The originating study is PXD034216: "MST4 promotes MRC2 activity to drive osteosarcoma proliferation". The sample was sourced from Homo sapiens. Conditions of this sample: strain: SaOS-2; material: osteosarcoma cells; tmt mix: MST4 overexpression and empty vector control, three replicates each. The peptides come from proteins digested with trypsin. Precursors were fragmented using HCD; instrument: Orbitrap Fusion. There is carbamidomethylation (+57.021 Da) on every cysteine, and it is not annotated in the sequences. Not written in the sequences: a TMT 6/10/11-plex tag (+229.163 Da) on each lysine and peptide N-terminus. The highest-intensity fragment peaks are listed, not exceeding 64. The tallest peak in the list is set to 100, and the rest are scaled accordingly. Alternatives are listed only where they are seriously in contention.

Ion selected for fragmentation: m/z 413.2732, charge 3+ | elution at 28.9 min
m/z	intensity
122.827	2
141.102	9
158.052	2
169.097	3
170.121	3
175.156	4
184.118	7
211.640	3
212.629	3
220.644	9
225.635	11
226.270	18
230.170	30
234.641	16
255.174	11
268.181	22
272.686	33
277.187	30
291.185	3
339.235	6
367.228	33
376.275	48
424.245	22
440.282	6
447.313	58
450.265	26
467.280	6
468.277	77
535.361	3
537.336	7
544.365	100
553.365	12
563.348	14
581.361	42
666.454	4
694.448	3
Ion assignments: 376.275 (y1 +K), 447.313 (y2 +A), 544.365 (y3 +P), 272.686 (y3^2), 367.228 (b1 +H), 184.118 (b1^2), 468.277 (b2 +T), 234.641 (b2^2), 581.361 (b3 +I), 291.185 (b3^2), 694.448 (b4 +I), 450.265 (b2-H2O), 225.635 (b2-H2O^2), 563.348 (b3-H2O), 339.235 (a1), 440.282 (a2), 553.365 (a3), 666.454 (a4), 141.102 (internal PA-CO), 169.097 (internal PA), 230.170 (intact tag)
Call: HTIIPAK (firm)
Formula: C52[13C]8H102N12[15N]2O13
Precursor mass error: +1.4 ppm
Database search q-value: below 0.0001
Neutral mass: 1236.798 Da